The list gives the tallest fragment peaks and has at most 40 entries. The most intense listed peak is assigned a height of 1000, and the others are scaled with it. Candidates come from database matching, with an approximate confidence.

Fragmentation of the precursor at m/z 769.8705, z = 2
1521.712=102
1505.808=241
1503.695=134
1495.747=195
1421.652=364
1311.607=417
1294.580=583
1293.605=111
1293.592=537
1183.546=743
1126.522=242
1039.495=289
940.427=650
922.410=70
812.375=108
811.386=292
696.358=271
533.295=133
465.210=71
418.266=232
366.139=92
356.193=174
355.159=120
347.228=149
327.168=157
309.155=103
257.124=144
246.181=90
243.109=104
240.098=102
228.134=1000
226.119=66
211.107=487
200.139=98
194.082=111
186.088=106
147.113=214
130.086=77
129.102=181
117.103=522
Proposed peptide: VQQGSVEDYDATVK [high, 99%]
Formula: C65H103N17O26; Calculated mass: 1537.7260 Da; Mass error: +0.3 ppm; Share of listed intensity explained: 76%; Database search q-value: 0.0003; Precursor neutral mass: 1537.726 Da
Peak identities:
1521.712=102 "unassigned"
1505.808=241 "unassigned"
1503.695=134 "unassigned"
1495.747=195 "unassigned"
1421.652=364 "y(13)-H2O"
1311.607=417 "y(12)"
1294.580=583 "y(12)-NH3"
1293.605=111 "unassigned"
1293.592=537 "y(12)-H2O"
1183.546=743 "y(11)"
1126.522=242 "y(10)"
1039.495=289 "y(9)"
940.427=650 "y(8)"
922.410=70 "y(8)-H2O"
812.375=108 "unassigned"
811.386=292 "y(7)"
696.358=271 "y(6)"
533.295=133 "y(5)"
465.210=71 "unassigned"
418.266=232 "y(4)"
366.139=92 "unassigned"
356.193=174 "b(3)"
355.159=120 "unassigned"
347.228=149 "y(3)"
327.168=157 "unassigned"
309.155=103 "unassigned"
257.124=144 "QQ internal"
246.181=90 "y(2)"
243.109=104 "unassigned"
240.098=102 "unassigned"
228.134=1000 "b(2)"
226.119=66 "unassigned"
211.107=487 "b(2)-NH3"
200.139=98 "a(2)"
194.082=111 "unassigned"
186.088=106 "QG internal"
147.113=214 "y(1)"
130.086=77 "y(1)-NH3"
129.102=181 "y(1)-H2O"
117.103=522 "unassigned"

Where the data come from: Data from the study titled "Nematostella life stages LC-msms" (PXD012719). This sample is of Nematostella vectensis origin. The enzyme used for digestion was trypsin. The spectra were recorded on Q Exactive. Fragment peaks have been charge-reduced to 1+ wherever their charge could be determined.